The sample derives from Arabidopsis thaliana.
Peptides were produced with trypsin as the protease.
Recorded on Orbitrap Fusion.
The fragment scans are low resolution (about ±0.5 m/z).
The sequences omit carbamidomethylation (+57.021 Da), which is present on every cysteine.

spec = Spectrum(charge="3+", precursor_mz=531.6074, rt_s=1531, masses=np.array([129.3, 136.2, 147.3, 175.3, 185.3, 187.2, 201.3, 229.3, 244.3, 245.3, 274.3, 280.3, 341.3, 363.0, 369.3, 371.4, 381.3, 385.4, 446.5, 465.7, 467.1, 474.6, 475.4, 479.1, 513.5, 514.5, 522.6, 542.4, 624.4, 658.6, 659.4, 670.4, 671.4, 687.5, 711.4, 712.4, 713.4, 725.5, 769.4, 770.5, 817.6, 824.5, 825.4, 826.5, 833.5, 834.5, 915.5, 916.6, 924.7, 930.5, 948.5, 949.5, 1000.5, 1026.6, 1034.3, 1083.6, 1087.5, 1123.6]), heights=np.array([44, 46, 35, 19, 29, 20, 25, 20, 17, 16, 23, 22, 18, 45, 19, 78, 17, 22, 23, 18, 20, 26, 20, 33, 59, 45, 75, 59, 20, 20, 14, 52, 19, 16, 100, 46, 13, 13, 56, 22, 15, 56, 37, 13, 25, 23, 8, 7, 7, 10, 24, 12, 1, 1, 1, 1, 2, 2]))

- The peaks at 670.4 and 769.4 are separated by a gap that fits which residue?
  The two peaks differ by 99.0; this matches valine (V), residue mass 99.1.

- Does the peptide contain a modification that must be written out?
  No reportable modification.

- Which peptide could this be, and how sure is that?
  YLHQQVISNEAYK
Chance of being right: 0.99

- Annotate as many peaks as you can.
  y1 = 147.3, y3 = 381.3, y5 = 624.4, y6 = 711.4, y7 = 824.5, b5 = 670.4, b6 = 769.4, b6++ = 385.4, b9 = 1083.6, y1-H2O = 129.3, b4 or b9++ = 542.4, imm(Y) = 136.2, b5 isotope = 671.4, y6 isotope = 712.4, b6 isotope = 770.5, y7 isotope = 825.4

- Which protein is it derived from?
  Probable protein phosphatase 2C 21 (PPC4-2, O81716), residues 71 to 83; number of other genes with the same peptide: 1.